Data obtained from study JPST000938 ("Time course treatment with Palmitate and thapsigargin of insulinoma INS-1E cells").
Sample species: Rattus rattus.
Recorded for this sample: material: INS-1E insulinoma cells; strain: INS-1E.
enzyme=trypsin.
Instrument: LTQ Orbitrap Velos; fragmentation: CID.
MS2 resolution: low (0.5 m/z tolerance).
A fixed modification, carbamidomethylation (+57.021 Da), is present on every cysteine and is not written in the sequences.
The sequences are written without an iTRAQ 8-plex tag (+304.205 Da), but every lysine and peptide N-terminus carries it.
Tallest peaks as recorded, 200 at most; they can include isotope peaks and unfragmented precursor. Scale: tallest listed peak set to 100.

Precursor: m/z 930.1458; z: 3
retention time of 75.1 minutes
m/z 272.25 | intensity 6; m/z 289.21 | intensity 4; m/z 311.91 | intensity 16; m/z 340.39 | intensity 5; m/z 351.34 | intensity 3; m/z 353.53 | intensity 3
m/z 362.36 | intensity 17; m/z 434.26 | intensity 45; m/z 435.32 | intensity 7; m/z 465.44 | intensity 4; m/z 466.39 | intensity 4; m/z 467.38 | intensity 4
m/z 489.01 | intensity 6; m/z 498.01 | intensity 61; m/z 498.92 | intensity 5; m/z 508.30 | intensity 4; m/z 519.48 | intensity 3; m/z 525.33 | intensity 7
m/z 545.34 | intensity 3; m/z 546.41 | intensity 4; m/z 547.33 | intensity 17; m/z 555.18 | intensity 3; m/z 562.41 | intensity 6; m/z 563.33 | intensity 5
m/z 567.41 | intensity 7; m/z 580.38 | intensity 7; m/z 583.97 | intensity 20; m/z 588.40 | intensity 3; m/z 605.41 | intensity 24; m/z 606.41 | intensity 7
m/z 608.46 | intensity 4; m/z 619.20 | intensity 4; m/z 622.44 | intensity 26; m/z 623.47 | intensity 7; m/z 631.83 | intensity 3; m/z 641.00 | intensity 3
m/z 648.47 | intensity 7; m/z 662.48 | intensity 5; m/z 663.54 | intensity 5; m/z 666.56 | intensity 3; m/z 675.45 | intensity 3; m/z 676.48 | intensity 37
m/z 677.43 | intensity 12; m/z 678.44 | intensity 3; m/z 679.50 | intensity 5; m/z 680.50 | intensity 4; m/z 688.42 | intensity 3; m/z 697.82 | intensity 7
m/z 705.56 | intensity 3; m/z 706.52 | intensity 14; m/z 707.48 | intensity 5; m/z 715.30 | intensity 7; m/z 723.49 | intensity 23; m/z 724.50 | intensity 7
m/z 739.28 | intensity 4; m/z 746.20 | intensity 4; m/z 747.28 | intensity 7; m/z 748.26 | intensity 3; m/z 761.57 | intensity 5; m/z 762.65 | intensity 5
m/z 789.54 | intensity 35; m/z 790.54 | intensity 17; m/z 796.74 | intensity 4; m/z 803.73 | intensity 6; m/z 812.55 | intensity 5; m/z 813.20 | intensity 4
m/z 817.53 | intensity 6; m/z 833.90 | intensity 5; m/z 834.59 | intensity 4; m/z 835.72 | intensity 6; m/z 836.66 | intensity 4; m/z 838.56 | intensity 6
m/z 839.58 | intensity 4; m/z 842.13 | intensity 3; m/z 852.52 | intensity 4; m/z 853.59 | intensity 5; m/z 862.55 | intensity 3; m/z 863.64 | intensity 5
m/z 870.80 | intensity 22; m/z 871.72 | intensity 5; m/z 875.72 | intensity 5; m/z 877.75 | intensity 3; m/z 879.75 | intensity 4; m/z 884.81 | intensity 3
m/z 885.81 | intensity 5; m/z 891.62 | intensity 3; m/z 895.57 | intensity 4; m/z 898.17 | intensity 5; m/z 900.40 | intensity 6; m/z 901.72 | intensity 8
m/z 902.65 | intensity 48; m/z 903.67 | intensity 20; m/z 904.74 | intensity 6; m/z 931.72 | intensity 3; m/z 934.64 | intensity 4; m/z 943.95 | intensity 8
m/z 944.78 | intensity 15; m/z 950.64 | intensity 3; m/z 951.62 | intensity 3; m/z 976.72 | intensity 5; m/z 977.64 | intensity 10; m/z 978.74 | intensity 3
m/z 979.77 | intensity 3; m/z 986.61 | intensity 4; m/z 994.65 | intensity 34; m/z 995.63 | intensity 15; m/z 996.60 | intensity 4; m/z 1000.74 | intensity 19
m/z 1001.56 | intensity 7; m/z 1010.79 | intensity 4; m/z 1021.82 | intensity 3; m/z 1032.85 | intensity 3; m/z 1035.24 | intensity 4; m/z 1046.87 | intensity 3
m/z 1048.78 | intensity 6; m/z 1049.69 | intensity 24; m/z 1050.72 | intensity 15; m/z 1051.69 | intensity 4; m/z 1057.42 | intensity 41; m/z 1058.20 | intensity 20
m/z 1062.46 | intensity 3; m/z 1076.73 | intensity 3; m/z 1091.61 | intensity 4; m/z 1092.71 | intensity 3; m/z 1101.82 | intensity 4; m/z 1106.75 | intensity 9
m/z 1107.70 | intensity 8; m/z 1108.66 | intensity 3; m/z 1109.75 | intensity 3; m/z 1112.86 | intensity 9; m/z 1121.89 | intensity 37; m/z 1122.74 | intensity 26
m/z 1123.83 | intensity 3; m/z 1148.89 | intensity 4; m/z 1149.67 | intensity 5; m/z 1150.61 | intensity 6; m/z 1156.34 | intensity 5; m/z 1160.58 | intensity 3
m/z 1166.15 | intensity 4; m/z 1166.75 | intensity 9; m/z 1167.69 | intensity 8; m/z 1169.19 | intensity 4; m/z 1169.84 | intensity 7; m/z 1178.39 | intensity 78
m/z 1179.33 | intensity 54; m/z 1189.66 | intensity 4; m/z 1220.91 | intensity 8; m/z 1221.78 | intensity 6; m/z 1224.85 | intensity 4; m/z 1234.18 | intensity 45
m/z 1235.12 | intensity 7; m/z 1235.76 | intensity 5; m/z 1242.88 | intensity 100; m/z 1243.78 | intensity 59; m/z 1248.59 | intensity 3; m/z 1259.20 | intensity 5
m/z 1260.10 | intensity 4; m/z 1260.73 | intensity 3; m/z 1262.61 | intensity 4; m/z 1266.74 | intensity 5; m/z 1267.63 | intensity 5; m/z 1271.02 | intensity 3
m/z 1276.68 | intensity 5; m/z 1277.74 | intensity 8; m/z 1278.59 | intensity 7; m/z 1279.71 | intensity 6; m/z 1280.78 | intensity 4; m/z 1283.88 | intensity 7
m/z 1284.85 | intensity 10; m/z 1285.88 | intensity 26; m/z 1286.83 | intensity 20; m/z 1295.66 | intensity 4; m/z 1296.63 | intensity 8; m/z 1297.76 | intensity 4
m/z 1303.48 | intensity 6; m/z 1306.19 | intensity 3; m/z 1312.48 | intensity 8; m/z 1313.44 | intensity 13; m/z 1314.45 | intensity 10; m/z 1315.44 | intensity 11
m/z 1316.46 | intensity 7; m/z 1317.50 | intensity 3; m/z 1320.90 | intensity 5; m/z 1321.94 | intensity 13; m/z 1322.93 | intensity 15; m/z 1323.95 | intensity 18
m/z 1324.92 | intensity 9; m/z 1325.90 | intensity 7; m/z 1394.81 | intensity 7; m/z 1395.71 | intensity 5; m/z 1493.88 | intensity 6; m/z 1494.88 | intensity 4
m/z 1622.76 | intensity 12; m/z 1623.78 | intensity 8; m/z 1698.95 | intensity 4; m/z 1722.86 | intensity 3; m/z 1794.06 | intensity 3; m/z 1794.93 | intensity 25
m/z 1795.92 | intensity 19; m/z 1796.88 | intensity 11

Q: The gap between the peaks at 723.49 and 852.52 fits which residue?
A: It works out to 129.03, which fits glutamate (E) (residue mass 129.04).

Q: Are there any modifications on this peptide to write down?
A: No modifications to list.

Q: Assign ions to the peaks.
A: 272.25 -> y2 | 311.91 -> y5^2 | 362.36 -> y6^2 | 434.26 -> b1 | 435.32 -> b1 isotope | 498.01 -> y9^2 | 547.33 -> b2 | 583.97 -> y11^2 | 605.41 -> y5-NH3 | 606.41 -> y5-NH3 isotope | 622.44 -> y5 | 623.47 -> y5 isotope | 676.48 -> b3 | 677.43 -> b3 isotope | 706.52 -> y6-NH3 | 707.48 -> y6-NH3 isotope | 723.49 -> y6 | 724.50 -> y6 isotope | 789.54 -> b4 | 790.54 -> b4 isotope | 852.52 -> y7 | 870.80 -> y16^2 | 902.65 -> b5 | 903.67 -> b5 isotope | 977.64 -> y9-NH3 | 978.74 -> y9-NH3 isotope | 994.65 -> y9 | 995.63 -> y9 isotope | 1000.74 -> y18^2 | 1049.69 -> b6 | 1050.72 -> b6 isotope | 1057.42 -> y19^2 | 1091.61 -> y10-H2O | 1092.71 -> y10-H2O isotope | 1106.75 -> b7 | 1107.70 -> b7 isotope | 1112.86 -> y20-H2O^2 | 1121.89 -> y20^2 | 1166.75 -> y11 | 1167.69 -> y11 isotope | 1178.39 -> y21^2 | 1266.74 -> b8 | 1267.63 -> b8 isotope | 1295.66 -> y12 | 1493.88 -> b10 | 1494.88 -> b10 isotope | 1622.76 -> b11 | 1623.78 -> b11 isotope | 1794.93 -> b13 | 1795.92 -> b13 isotope

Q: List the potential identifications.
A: ELELLFGCQVEGDAAETPPRPR (0.99)

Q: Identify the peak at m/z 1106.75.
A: The signal at m/z 1106.75 corresponds to b7, namely the first 7 residues (ELELLFG), charge 1+.

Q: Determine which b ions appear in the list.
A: b1, b2, b3, b4, b5, b6, b7, b8, b10, b11 and b13.

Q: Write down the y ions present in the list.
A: y2, y5, y6, y7, y9, y11, y12, y16, y18, y19, y20 and y21.